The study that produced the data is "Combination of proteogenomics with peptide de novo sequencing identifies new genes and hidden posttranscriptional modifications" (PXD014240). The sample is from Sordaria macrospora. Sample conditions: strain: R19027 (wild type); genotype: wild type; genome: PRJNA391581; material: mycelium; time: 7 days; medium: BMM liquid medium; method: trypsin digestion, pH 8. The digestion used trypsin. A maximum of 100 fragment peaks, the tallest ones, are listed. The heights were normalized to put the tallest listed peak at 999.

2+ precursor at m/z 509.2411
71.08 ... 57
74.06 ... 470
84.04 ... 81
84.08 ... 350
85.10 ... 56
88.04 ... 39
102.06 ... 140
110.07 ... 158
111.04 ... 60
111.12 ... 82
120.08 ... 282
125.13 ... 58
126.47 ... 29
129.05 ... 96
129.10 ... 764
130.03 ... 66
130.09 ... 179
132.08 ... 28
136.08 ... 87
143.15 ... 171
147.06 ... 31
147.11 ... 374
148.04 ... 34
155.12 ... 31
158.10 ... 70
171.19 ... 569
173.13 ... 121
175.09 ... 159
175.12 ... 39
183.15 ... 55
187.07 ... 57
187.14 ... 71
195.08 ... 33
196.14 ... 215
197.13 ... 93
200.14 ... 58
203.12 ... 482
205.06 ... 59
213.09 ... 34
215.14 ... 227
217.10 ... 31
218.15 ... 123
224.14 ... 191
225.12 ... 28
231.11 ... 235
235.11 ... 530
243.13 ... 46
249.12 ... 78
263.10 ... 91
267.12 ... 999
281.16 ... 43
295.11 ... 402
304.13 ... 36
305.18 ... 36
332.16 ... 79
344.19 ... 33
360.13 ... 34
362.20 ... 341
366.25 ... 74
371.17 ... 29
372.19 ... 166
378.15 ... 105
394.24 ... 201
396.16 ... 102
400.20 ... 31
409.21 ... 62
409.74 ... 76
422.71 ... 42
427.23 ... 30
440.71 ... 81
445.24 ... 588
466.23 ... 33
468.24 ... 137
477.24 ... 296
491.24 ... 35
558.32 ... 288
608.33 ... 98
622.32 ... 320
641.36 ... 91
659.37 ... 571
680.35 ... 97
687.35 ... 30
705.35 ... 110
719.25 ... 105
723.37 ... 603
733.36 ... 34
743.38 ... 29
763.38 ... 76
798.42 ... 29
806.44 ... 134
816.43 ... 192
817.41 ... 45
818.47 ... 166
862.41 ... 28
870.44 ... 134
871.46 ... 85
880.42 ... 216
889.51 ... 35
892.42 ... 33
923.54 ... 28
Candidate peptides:
  M(+15.99)FTIM(+15.99)GSAK | 99%
Modified residues: oxidation on M1 and oxidation on M5
Explained intensity: 53%
Cleavages seen: 7 of 8
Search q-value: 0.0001
From protein: K Homology domain-containing protein (SMACR_00067, A0A8S8ZHL5)
Protein positions: 335-343
Protein's organism: Sordaria macrospora
Measured neutral mass: 1016.468 Da
Stretches of unproven order: I4-M5
Peak assignments:
* 74.06 = Imm-T
* 84.08 = Imm-K-17
* 120.08 = Imm-F
* 129.10 = y1-18
* 130.09 = y1-17
* 147.11 = y1
* 200.14 = y2-18
* 218.15 = y2
* 231.11 = b2-64
* 267.12 = a2
* 295.11 = b2
* 305.18 = y3
* 332.16 = b3-64
* 344.19 = y4-18
* 362.20 = y4
* 378.15 = b3-18
* 396.16 = b3
* 445.24 = y5-64
* 477.24 = prec-64^2
* 558.32 = y6-64
* 622.32 = y6
* 659.37 = y7-64
* 705.35 = y7-18
* 723.37 = y7
* 806.44 = y8-64
* 870.44 = y8